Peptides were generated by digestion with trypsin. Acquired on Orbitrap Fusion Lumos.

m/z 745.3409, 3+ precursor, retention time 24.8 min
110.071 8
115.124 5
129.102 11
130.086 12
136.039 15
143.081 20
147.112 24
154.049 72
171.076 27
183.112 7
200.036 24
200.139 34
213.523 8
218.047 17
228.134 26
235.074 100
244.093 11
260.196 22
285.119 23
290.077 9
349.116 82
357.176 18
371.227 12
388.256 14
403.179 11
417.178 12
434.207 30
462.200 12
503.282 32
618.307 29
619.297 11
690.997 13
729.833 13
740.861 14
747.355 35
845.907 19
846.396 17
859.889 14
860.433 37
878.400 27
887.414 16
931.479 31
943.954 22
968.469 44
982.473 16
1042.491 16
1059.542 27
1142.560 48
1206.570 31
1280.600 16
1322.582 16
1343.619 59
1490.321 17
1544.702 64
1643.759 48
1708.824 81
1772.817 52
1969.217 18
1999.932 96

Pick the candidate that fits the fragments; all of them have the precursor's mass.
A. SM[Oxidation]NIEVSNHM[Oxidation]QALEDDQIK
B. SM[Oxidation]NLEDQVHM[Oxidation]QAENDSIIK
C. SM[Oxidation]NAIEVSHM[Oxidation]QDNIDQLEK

Best fit: A

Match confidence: very high
Interpreted peaks:
  110.07 Imm-H
  129.10 y1-H2O
  130.09 y1-NH3
  147.11 y1
  171.08 b2-CH4SO
  200.14 int NI-CO
  228.13 int NI
  235.07 b2
  244.09 int DQ
  260.20 y2
  285.12 b3-CH4SO
  349.12 b3
  357.18 int NIE
  371.23 y3-NH3
  388.26 y3
  434.21 a4
  462.20 b4
  503.28 y4
  618.31 y5
  747.36 y6
  860.43 y7
  878.40 y15-NH3²⁺
  931.48 y8
  1042.49 y9-NH3
  1059.54 y9
  1142.56 y10-CH4SO
  1206.57 y10
  1343.62 y11
  1544.70 y13
  1643.76 y14
  1772.82 y15
  1999.93 y17